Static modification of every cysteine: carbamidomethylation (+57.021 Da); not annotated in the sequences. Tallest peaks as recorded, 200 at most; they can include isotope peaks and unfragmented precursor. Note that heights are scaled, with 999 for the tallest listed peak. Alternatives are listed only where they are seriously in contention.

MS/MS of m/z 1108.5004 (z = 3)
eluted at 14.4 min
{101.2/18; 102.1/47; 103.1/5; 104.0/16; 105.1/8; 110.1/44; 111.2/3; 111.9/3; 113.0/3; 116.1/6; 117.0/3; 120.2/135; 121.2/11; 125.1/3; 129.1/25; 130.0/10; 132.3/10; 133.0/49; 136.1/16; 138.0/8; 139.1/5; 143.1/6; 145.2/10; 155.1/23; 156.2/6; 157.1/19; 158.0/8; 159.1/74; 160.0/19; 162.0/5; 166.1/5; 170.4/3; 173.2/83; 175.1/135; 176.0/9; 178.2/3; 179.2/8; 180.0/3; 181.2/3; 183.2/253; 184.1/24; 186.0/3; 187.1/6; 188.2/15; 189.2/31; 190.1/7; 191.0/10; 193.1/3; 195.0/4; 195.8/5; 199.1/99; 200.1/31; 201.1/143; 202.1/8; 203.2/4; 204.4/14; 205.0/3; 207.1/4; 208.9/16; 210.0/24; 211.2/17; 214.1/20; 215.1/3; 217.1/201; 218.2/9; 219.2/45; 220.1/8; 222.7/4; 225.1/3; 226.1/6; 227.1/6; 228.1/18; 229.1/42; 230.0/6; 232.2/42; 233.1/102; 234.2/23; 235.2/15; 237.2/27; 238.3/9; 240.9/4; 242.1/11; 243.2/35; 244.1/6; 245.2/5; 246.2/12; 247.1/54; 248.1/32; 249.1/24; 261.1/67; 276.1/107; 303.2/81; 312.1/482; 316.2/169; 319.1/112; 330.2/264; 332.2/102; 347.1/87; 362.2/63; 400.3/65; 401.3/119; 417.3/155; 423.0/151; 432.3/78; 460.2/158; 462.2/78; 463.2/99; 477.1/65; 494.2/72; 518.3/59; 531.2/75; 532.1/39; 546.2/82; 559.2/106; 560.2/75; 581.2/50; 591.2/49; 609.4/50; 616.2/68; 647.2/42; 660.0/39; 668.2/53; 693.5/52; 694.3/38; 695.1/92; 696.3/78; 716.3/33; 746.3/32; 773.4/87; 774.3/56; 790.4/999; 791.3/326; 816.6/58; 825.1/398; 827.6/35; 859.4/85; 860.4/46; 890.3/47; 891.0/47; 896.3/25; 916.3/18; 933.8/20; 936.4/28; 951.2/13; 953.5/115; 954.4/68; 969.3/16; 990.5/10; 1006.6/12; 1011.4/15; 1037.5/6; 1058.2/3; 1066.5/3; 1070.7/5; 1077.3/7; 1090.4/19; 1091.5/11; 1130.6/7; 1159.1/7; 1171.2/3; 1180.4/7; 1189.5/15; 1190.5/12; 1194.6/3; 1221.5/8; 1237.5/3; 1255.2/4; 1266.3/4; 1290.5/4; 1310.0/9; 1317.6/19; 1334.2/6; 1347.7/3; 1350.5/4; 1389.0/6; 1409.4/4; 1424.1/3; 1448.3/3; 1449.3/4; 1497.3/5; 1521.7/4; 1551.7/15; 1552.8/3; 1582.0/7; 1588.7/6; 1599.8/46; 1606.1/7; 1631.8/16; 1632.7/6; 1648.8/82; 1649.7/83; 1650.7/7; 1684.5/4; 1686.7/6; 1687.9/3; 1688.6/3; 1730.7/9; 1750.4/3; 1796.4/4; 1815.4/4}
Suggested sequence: ISEVFDCWFESGSMPYAQVHYPFENKR (near certain)
Chemical formula: C152H211N37O44S2 | Share of listed intensity explained: 51% | Bond coverage: 11 of 26 | Order not shown by the fragments: I1-S2, V4-S13, P15-Y16, A17-H20, F23-E24
Assigned peaks: 175.1 -> y1 | 303.2 -> y2 | 417.3 -> y3 | 693.5 -> y5 | 347.1 -> y5^2 | 790.4 -> y6 | 953.5 -> y7 | 477.1 -> y7^2 | 695.1 -> y11^2 | 1648.8 -> y13 | 825.1 -> y13^2 | 890.3 -> y14^2 | 201.1 -> b2 | 330.2 -> b3 | 400.3 -> y3-NH3 | 936.4 -> y7-NH3 | 183.2 -> b2-H2O | 312.1 -> b3-H2O | 559.2 -> b5-NH3 | 173.2 -> a2 | 401.3 -> a4 | 546.2 -> y4 or y8^2 | 110.1 -> immonium H | 120.2 -> immonium F | 159.1 -> immonium W | 791.3 -> y6 isotope | 954.4 -> y7 isotope | 1649.7 -> y13 isotope

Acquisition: The digesting enzyme was trypsin. The mass spectrometer was Orbitrap Fusion Lumos. Fragments were measured at unit resolution, so match them within 0.5 m/z.